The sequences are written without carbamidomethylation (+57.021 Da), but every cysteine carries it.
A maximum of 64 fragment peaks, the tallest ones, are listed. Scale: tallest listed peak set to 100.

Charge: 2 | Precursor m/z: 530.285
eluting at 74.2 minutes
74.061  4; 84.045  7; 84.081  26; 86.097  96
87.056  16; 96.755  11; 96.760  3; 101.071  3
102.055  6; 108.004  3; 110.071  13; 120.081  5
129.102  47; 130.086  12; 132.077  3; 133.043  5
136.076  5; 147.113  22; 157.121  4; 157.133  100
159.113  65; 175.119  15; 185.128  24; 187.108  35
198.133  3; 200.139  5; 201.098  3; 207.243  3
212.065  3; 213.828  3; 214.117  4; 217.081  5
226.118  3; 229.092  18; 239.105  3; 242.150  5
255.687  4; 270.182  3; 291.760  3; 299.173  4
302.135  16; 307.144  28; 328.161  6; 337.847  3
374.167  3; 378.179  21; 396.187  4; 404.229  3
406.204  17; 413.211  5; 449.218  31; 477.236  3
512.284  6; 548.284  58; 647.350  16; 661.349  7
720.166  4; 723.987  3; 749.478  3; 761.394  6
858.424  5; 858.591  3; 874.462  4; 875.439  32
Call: AINNVVAACK, 99%
Molecular formula: C44H78N14O14S; Matched intensity: 67%; Backbone bonds with an ion: 8 of 9; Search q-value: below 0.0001; Protein: FERM domain-containing protein (TRIADDRAFT_19795, B3RHY4); Neutral mass: 1058.555 Da; Residues whose order the peaks leave open: A1-I2
Assignments: immonium K-17 (84.081), immonium L/I (86.097), immonium N (87.056), y1-18 (129.102), y1-17 (130.086), immonium C(cam) (133.043), y1 (147.113), a2 (157.133), b2 (185.128), NN-28 internal (201.098), NV internal (214.117), NN internal (229.092), VAA internal (242.150), VVA internal (270.182), b3 (299.173), y2 (307.144), NNV internal (328.161), y3 (378.179), b4-17 (396.187), b4 (413.211), y4 (449.218), b5 (512.284), y5 (548.284), y6 (647.350), y7 (761.394), y8 (875.439)

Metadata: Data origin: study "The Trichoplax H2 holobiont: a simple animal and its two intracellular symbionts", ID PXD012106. Organism(s): Trichoplax sp. H2. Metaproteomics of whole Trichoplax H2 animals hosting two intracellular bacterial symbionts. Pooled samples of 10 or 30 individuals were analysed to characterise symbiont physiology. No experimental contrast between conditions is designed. Experimental condition: material: whole animals. The enzyme used for digestion was trypsin. Instrument = Q Exactive; fragmentation = HCD.